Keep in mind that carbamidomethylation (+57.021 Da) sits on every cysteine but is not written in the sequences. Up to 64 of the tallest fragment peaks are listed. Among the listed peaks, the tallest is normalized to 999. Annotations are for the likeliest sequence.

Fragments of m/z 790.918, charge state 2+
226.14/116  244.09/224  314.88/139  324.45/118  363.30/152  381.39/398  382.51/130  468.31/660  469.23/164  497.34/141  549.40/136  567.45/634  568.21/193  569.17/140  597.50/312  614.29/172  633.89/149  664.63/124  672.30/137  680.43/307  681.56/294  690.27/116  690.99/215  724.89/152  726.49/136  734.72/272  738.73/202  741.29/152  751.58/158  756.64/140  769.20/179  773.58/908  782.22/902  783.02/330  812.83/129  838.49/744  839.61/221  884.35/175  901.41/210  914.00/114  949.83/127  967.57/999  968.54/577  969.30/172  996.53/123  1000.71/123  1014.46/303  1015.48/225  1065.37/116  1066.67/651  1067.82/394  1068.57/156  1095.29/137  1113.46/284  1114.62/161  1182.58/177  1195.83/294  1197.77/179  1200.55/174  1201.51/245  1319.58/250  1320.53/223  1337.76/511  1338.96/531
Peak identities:
- y2+ +PK, 244.09
- y3+ +H, 381.39
- y4+ +S, 468.31
- y5+ +V, 567.45
- y6+ +L, 680.43
- y7+ +A, 751.58
- y8+ +S, 838.49
- y9+ +E, 967.57
- y10+ +V, 1066.67
- y11+ +E, 1195.83
- y12++ +A, 633.89
- y13++ +N, 690.99
- y14++ +S, 734.72
- b6+, 614.29
- b9+ +ESA, 901.41
- b10+ +L, 1014.46
- b11+ +V, 1113.46
- b12+ +S, 1200.55
- b13+ +H, 1337.76
- y2-H2O+, 226.14
- y3-H2O+, 363.30
- y5-H2O+, 549.40
- b5-H2O+, 497.34
- b10-H2O+, 996.53
- b12-H2O+, 1182.58
- b13-H2O+, 1319.58
- parent-H2O++, 782.22
- y3+ 13C, 382.51
- y4+ 13C, 469.23
- y8+ 13C, 839.61
- y9+ 13C, 968.54
- b10+ 13C, 1015.48
- y10+ 13C, 1067.82
- b11+ 13C, 1114.62
- b13-H2O+ 13C, 1320.53
- b13+ 13C, 1338.96
Candidate peptides:
1. ISNAEVESALVSHPK (almost certain)
Calculated monoisotopic mass: 1579.8206 Da; Share of listed intensity explained: 69%; Order not shown by the fragments: P14-K15

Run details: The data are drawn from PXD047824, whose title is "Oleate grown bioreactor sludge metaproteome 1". The proteins underwent trypsin digestion. Precursors were fragmented using CID. Fragments were measured at unit resolution, so match them within 0.5 m/z.